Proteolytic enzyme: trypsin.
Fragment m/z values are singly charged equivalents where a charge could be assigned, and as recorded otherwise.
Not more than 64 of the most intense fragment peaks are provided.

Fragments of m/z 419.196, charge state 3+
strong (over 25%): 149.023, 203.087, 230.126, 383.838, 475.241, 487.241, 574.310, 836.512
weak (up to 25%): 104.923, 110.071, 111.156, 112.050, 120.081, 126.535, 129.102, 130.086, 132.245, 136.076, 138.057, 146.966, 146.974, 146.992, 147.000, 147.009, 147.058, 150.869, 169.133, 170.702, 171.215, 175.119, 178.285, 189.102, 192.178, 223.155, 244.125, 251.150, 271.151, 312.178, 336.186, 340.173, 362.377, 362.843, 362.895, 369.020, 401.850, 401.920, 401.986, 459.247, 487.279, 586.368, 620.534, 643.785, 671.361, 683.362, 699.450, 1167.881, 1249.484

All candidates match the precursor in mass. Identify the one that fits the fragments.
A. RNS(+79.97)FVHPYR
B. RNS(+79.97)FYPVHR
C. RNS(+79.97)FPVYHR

C: RNS(+79.97)FPVYHR. The matched b and y ions number 4 for A, 5 for B and 7 for C.

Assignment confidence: almost certain
Fragment matches: H immonium (110.071), F immonium (120.081), Y immonium (136.076), y1 (175.119), b4-H3PO4++ (244.125), b2 (271.151), y2 (312.178), y5++ (336.186), b3-H3PO4 (340.173), y3 (475.241), b4-H3PO4 (487.241), y4 (574.310), y5 (671.361), b6-H3PO4 (683.362)